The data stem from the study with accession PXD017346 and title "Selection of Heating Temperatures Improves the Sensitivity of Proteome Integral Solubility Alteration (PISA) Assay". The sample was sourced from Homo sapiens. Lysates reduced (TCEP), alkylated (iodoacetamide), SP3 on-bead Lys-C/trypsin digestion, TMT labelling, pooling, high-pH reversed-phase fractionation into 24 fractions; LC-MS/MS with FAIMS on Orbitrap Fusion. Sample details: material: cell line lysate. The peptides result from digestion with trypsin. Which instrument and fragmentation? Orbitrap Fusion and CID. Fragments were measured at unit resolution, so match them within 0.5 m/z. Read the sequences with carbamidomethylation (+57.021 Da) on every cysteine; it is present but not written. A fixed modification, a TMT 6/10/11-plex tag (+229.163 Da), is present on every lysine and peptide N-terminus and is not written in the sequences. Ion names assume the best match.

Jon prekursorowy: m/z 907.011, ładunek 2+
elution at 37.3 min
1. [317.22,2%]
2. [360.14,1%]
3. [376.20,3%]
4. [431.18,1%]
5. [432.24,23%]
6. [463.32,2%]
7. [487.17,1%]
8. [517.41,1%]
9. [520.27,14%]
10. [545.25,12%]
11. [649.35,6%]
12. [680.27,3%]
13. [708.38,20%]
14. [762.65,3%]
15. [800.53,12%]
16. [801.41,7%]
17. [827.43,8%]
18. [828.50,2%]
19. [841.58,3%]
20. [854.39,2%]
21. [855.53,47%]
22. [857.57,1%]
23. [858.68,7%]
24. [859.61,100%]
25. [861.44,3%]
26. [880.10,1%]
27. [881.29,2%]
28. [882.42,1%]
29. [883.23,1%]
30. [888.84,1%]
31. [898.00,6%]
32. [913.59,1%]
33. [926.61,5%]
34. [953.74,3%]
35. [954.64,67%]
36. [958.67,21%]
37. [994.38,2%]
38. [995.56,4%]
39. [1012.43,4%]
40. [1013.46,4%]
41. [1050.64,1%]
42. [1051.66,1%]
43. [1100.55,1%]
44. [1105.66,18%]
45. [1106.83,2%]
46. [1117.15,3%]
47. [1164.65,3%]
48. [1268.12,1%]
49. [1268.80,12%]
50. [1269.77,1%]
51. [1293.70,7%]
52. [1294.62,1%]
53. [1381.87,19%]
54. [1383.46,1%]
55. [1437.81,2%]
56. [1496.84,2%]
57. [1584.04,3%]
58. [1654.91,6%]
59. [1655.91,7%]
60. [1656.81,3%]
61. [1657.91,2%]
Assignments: 376.20: y1 | 463.32: y2 | 520.27: y3 | 649.35: y4 | 762.65: y5 | 859.61: y6 | 958.67: y7 | 1105.66: y8 | 1268.80: y9 | 1381.87: y10 | 1496.84: y11 | 432.24: b2 | 545.25: b3 | 708.38: b4 | 855.53: b5 | 954.64: b6 | 1164.65: b8 | 1293.70: b9 | 841.58: y6-H2O | 680.27: a4 | 827.43: a5 | 926.61: a6 | 898.00: prec-H2O++ | 1106.83: y8 isotope | 1269.77: y9 isotope | 1294.62: b9 isotope
Best hit: SDLYFVPLEGSK (prob. 0.99)
Chemical formula: C79[13C]8H135N15[15N]2O24
Theoretical neutral mass: 1812.0075 Da
Explained intensity: 81%
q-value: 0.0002
Protein: Atrophin-1 (ATN1, P54259)
Residues: 780-791
Species: Homo sapiens